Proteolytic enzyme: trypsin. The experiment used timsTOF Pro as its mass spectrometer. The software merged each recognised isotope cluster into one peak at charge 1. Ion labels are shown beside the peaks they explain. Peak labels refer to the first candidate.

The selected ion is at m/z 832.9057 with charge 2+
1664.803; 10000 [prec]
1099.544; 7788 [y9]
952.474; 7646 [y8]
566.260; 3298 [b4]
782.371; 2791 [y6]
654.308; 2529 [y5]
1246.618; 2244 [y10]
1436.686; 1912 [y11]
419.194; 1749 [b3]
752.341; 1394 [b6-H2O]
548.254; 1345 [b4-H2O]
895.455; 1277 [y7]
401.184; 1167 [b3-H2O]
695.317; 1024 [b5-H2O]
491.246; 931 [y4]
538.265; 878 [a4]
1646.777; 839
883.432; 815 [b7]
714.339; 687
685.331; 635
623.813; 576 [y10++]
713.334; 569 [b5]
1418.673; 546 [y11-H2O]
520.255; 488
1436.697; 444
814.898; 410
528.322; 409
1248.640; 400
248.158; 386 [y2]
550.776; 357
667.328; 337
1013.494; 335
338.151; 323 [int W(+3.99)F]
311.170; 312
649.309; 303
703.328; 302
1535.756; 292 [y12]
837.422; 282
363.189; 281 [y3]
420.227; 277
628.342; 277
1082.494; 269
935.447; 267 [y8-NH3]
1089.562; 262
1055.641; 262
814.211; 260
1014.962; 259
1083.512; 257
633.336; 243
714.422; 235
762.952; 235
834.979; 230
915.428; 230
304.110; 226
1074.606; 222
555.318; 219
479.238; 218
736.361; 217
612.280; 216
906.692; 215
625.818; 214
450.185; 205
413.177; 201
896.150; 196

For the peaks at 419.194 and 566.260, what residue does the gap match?
Gap 147.066: phenylalanine (F), residue mass 147.068.

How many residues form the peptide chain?
Length: 13 residues.

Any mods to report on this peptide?
Yes. Modification list: oxidation to kynurenine on W3.

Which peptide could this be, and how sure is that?
* EVW(+3.99)FFGLQYQDTK, 0.90

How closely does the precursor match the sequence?
The mass error is +5.2 ppm, as the calculated m/z is 832.9014.